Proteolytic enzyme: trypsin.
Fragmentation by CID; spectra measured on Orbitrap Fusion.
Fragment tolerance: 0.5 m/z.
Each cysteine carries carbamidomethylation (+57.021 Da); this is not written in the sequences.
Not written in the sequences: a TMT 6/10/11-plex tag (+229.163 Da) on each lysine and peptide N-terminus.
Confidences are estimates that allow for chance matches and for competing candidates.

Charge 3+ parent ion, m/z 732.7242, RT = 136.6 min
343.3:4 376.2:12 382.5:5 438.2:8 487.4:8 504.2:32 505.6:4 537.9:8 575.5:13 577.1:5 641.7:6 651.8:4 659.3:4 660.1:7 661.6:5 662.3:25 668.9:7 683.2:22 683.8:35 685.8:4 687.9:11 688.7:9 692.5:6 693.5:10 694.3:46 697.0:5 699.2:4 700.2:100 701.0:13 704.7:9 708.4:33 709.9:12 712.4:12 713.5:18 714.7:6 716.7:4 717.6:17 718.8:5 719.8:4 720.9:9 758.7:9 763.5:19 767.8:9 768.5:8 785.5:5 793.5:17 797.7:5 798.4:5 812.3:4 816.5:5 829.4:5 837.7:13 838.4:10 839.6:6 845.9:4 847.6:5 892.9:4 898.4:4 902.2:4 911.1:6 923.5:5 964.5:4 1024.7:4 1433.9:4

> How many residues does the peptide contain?
16 residues.

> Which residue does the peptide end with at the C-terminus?
Lysine, symbol K.

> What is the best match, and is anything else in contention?
- IPESELGS(ph)PTLTSAQK - 0.98

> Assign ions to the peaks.
prec-H3PO4+++ 700.2
b11-H2O++ 708.4
y2+ 504.2
y4+ 662.3
y5+ 763.5
b11++ 717.6
y3+ 575.5
y1+ 376.2
b12++ 767.8
b12-H2O++ 758.7
y8++ 537.9
b15++ 911.1
b5+ 785.5
b6+ 898.4
b1+ 343.3
b10-H2O++ 651.8

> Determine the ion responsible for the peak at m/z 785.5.
The peak at m/z 785.5 is the ion b5+, which here means the first 5 residues (IPESE), charge 1+.

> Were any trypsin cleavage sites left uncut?
The peptide contains none.

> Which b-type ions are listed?
b1, b5, b6, b11, b12 and b15.